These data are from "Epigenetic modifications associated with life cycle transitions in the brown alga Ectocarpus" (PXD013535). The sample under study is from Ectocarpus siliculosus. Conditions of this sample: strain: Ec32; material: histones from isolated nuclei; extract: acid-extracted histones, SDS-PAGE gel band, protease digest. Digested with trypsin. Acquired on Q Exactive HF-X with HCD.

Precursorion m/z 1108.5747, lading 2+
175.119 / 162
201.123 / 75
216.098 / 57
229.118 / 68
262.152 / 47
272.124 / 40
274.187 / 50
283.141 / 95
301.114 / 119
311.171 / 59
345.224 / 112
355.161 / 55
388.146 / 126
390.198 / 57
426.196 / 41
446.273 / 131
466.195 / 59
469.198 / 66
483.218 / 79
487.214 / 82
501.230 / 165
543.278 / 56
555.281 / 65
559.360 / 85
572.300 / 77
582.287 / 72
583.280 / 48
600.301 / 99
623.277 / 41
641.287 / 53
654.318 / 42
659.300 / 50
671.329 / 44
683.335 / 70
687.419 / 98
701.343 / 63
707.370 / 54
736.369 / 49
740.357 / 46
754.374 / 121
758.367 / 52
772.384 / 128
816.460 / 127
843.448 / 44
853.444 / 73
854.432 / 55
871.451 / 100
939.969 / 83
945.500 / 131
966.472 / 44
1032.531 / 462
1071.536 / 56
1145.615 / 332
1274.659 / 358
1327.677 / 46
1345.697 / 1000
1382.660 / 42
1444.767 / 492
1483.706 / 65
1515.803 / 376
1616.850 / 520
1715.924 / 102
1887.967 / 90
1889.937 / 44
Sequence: LSQGDVTAVAELSEEQLTAVR (very high, 99%)
Calculated mass: 2215.1332 Da
Precursor error: +0.7 ppm
Share of listed intensity explained: 81%
Protein match: DUF4442 domain-containing protein (Esi_0068_0064, D7FSZ6)
Observed mass: 2215.135 Da
Fragment ions:
175.119 / 162 <y1>
201.123 / 75 <b2>
216.098 / 57 <internal-SQ>
229.118 / 68 <unassigned>
262.152 / 47 <unassigned>
272.124 / 40 <internal-GDV>
274.187 / 50 <y2>
283.141 / 95 <unassigned>
301.114 / 119 <internal-QGD>
311.171 / 59 <b3-H2O>
345.224 / 112 <y3>
355.161 / 55 <unassigned>
388.146 / 126 <internal-SQGD>
390.198 / 57 <unassigned>
426.196 / 41 <unassigned>
446.273 / 131 <y4>
466.195 / 59 <unassigned>
469.198 / 66 <unassigned>
483.218 / 79 <b5-H2O>
487.214 / 82 <unassigned>
501.230 / 165 <b5>
543.278 / 56 <unassigned>
555.281 / 65 <unassigned>
559.360 / 85 <y5>
572.300 / 77 <a6>
582.287 / 72 <b6-H2O>
583.280 / 48 <unassigned>
600.301 / 99 <b6>
623.277 / 41 <unassigned>
641.287 / 53 <unassigned>
654.318 / 42 <unassigned>
659.300 / 50 <unassigned>
671.329 / 44 <unassigned>
683.335 / 70 <b7-H2O>
687.419 / 98 <y6>
701.343 / 63 <b7>
707.370 / 54 <unassigned>
736.369 / 49 <unassigned>
740.357 / 46 <unassigned>
754.374 / 121 <b8-H2O>
758.367 / 52 <unassigned>
772.384 / 128 <b8>
816.460 / 127 <y7>
843.448 / 44 <unassigned>
853.444 / 73 <b9-H2O>
854.432 / 55 <b9-NH3>
871.451 / 100 <b9>
939.969 / 83 <unassigned>
945.500 / 131 <y8>
966.472 / 44 <unassigned>
1032.531 / 462 <y9>
1071.536 / 56 <b11>
1145.615 / 332 <y10>
1274.659 / 358 <y11>
1327.677 / 46 <y12-H2O>
1345.697 / 1000 <y12>
1382.660 / 42 <unassigned>
1444.767 / 492 <y13>
1483.706 / 65 <unassigned>
1515.803 / 376 <y14>
1616.850 / 520 <y15>
1715.924 / 102 <y16>
1887.967 / 90 <y18>
1889.937 / 44 <unassigned>